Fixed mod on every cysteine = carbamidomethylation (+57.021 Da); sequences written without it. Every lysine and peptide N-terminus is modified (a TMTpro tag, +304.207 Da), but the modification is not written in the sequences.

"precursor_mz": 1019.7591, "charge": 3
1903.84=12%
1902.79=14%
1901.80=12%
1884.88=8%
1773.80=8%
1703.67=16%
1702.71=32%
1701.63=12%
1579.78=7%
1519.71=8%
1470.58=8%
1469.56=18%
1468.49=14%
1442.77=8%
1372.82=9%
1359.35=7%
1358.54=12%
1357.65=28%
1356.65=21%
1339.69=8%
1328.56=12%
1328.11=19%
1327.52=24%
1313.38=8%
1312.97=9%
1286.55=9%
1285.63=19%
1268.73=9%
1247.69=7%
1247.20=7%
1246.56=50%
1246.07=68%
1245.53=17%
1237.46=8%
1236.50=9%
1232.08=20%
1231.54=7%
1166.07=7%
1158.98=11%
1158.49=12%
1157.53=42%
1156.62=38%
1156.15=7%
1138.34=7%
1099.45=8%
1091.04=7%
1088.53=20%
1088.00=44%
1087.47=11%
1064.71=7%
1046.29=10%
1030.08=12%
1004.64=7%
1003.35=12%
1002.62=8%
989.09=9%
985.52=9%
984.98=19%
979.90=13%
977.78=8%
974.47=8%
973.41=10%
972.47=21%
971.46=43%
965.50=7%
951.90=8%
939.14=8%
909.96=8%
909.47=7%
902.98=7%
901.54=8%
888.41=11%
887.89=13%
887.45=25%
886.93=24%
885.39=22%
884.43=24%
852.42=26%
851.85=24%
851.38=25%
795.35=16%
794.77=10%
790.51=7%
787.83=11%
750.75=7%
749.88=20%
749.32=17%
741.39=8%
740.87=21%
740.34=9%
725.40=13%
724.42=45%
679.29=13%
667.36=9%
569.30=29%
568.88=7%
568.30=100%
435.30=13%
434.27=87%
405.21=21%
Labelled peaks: 405.21 -> y3 +TER; 568.30 -> y4 +Y; 667.36 -> y5 +V; 724.42 -> y6 +G; 884.43 -> y7 +C; 971.46 -> y8 +S; 1099.45 -> y9 +Q; 1156.62 -> y10 +G; 1285.63 -> y11 +E; 1356.65 -> y12 +A; 1469.56 -> y13 +L; 901.54 -> y16^2 +TCA; 1312.97 -> y23^2; 434.27 -> b1 +E; 965.50 -> b6; 1357.65 -> b9 +CMT; 1701.63 -> b12 +CAL; 886.93 -> b13^2 +A; 1901.80 -> b14 +E; 979.90 -> b15^2 +G; 1087.47 -> b17^2 +QS; 1245.53 -> b20^2 +CGV; 1236.50 -> b20-H2O^2; 679.29 -> y12^2 or b9^2; 435.30 -> b1+i; 725.40 -> y6+i; 972.47 -> y8+i; 1286.55 -> y11+i; 1358.54 -> b9+i; 1470.58 -> y13+i; 1902.79 -> b14+i
Ranked matches:
1. EPGCGCCMTCALAEGQSCGVYTER, very high
Intensity explained: 41%
Bonds covered: 15 of 23
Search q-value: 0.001

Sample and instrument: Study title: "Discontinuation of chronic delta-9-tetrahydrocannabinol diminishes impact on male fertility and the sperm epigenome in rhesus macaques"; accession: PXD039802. Sample organism: Macaca mulatta. Experimental condition: run type: fraction series; material: seminal fluid; mixed conditions: pre-THC, moderate THC, heavy THC and post-discontinuation samples plus pooled reference. The sample was digested using trypsin. Source instrument: Orbitrap Fusion. The fragment scans are low resolution (about ±0.5 m/z).